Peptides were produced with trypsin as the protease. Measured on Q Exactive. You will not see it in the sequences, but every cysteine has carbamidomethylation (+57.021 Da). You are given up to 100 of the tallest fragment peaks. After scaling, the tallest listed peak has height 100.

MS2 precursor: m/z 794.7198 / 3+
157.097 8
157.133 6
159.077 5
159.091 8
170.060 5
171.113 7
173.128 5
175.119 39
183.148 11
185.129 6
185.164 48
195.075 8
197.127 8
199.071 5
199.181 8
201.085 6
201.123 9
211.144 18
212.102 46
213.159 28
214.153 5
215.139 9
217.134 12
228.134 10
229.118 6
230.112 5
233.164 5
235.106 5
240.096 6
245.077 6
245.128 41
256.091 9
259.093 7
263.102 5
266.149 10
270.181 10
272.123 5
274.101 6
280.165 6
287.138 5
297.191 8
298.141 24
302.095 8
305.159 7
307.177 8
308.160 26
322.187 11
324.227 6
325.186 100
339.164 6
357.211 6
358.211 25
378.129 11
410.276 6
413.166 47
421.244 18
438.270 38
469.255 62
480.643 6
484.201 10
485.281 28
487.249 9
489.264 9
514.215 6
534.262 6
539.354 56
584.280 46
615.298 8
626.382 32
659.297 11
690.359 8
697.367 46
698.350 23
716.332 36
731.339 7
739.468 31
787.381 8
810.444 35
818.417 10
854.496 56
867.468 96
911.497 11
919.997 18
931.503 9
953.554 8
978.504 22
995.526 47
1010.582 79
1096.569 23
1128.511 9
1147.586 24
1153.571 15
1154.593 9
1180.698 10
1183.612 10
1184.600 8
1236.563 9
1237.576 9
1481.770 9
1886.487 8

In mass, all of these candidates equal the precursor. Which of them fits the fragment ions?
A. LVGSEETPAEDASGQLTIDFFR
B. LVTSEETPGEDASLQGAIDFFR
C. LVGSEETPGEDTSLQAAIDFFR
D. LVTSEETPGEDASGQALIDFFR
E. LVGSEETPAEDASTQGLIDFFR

(E)
How many b and y ions match? 14 for A, 6 for B, 10 for C, 7 for D and 16 for E.

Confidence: 0.99
Fragment assignments: 175.12 y1 | 185.16 a2 | 213.16 b2 | 256.09 internal-GSE-H2O | 270.18 b3 | 274.10 internal-GSE | 298.14 internal-PAE | 305.16 y2-NH3 | 322.19 y2 | 357.21 b4 | 413.17 internal-PAED | 469.26 y3 | 484.20 internal-PAEDA | 489.26 y8-H2O 2+ | 584.28 y4 | 615.30 b6 | 697.37 y5 | 716.33 b7 | 810.44 y6 | 867.47 y7 | 978.50 y8-NH3 | 995.53 y8 | 1096.57 y9 | 1128.51 b11 | 1183.61 y10